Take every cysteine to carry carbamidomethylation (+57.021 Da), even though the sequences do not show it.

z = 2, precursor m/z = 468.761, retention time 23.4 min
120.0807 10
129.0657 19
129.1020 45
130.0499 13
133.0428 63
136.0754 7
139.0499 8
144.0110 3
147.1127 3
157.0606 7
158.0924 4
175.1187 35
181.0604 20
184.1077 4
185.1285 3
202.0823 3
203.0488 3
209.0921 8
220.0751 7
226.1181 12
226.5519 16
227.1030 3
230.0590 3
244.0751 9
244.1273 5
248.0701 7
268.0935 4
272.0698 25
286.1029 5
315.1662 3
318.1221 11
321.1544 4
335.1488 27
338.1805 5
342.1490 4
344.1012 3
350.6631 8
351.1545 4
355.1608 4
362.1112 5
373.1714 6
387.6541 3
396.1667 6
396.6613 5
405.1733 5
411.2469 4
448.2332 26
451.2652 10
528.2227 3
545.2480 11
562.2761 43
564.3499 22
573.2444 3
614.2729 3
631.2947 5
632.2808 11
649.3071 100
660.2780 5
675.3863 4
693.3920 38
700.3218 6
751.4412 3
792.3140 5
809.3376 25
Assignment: DKEILYR, 99%
Theoretical neutral mass: 935.5076 Da | Share of listed intensity explained: 21% | Organism: Fervidobacterium pennivorans | Neutral mass: 935.507 Da
Ion assignments:
mz,ion
136.0754,Imm-Y
158.0924,y1-NH3
175.1187,y1
226.1181,b2-H2O
227.1030,b2-NH3
244.1273,b2
321.1544,y2-NH3
338.1805,y2
355.1608,b3-H2O
373.1714,b3
411.2469,y6++
451.2652,y3
564.3499,y4
675.3863,y5-H2O
693.3920,y5

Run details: The sample derives from Fervidobacterium pennivorans DSM 9078. Recorded for this sample: strain: DSM 9078; genome: CP003260. Proteins were digested with trypsin. The mass spectrometer used for acquisition was Orbitrap Exploris 480.